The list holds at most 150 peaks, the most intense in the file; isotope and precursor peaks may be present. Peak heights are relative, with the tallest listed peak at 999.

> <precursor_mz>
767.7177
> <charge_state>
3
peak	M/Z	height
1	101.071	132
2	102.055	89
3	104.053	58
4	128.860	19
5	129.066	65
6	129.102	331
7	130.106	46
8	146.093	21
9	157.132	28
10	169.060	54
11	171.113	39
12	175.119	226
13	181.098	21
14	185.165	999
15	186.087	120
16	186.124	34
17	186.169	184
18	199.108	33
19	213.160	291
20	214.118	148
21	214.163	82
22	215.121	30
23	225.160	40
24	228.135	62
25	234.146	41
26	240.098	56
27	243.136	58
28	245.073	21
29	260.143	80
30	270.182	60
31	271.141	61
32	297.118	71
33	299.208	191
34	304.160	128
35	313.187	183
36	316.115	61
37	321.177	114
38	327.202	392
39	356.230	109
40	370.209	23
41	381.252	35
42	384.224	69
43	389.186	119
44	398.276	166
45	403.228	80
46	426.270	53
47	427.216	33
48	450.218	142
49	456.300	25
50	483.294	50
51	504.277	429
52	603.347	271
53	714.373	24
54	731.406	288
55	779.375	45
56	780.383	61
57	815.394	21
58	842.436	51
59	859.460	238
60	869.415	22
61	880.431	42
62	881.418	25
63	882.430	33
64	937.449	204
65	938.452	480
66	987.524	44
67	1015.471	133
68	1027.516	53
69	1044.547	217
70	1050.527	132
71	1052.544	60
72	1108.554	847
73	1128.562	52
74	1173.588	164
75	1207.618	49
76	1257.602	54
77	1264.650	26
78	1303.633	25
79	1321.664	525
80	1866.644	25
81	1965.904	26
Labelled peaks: 504.277 = y4, 731.406 = y6, 603.347 = y5, 859.460 = y7, 175.119 = y1, 1044.547 = y9, 1173.588 = y10, 1015.471 = b9, 101.071 = imm Q, 304.160 = y2, 186.087 = b3-H2O²⁺, 389.186 = b3, 102.055 = imm E, 403.228 = y3, 260.143 = b2, 316.115 = int. DEA, 104.053 = imm M, 1257.602 = b11, 1027.516 = y9-NH3, 1128.562 = b10, 842.436 = y7-NH3, 987.524 = y8, 427.216 = int. PTLD, 714.373 = y6-NH3, 815.394 = b7
Leading candidate: MKEPTLDEALEGQQQVTVER
Assignment confidence: confident, 99%
Chemical formula: C96H161N27O36S
Theoretical neutral mass: 2300.1318 Da
Explained intensity: 31%
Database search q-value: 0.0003
Measured neutral mass: 2300.131 Da
Order taken from the database: M1-K2, P4-D7, E8-A9

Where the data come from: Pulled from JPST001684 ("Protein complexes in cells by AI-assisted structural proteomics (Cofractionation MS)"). The sample analysed here came from Bacillus subtilis subsp. subtilis str. 168. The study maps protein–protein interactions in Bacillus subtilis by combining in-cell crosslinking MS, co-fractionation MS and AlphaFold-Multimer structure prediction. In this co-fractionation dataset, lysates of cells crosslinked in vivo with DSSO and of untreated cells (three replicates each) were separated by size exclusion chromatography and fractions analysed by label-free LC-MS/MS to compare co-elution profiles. Experimental condition: strain: 168. The enzyme used for digestion was trypsin. Tandem mass spectra were obtained on Q Exactive.